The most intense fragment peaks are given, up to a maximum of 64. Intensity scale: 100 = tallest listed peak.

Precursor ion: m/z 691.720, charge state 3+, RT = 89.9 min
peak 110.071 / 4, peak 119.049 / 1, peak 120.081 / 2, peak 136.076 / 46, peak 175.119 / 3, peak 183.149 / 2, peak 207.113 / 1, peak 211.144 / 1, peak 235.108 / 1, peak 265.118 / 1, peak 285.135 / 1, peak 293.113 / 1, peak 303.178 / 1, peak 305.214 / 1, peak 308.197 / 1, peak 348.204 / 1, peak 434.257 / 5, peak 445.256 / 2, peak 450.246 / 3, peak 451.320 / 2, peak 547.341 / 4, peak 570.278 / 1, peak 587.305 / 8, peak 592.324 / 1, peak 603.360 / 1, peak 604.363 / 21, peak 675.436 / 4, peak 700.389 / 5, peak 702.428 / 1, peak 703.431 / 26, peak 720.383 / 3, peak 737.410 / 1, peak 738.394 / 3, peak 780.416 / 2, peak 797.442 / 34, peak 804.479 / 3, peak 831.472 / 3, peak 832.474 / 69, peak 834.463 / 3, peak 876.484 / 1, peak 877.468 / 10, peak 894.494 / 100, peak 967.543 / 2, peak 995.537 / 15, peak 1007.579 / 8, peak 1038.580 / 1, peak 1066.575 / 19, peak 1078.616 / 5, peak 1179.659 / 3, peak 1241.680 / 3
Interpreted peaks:
175.119 y1 +R
303.178 y2 +Q
450.246 y3 +F
587.305 y4 +H
700.389 y5 +L
797.442 y6 +P
894.494 y7 +P
1007.579 y8 +L
1078.616 y9 +A
1241.680 y10 +Y
434.257 b1 +[TMTpro]-E
547.341 b2 +L
604.363 b3 +G
703.431 b4 +V
832.474 b5 +E
995.537 b6 +Y
1066.575 b7 +A
1179.659 b8 +L
570.278 y4-NH3
780.416 y6-NH3
877.468 y7-NH3
675.436 a4
804.479 a5
967.543 a6
1038.580 a7
183.149 int(LP-CO)
207.113 int(YA-CO)
211.144 int(LP)
235.108 int(YA)
265.118 int(EY-CO)
285.135 int(HF)
293.113 int(EY)
308.197 int(LPP)
348.204 int(PLH)
445.256 int(PPLH)
592.324 int(PPLHF)
720.383 int(PPLHFQ)
110.071 Imm-H
120.081 Imm-F
136.076 Imm-Y
305.214 cleaved tag
Likeliest peptide: [TMTpro]-ELGVEYALPPLHFQR, 99%
Modifications: a TMTpro tag on the N-terminus | Elemental formula: C91[13C]7H150N22[15N]2O25 | Intensity explained: 96% | Bond coverage: 14 of 14 | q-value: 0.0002 | Observed mass: 2072.138 Da

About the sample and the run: This one is from Rattus norvegicus. Recorded for this sample: material: hippocampus; time: young adult (8 weeks old at start); tmt mix: ethanol gavage and water gavage rats; fraction: 5. Proteins were subjected to digestion with trypsin. Spectra were acquired on Q Exactive HF.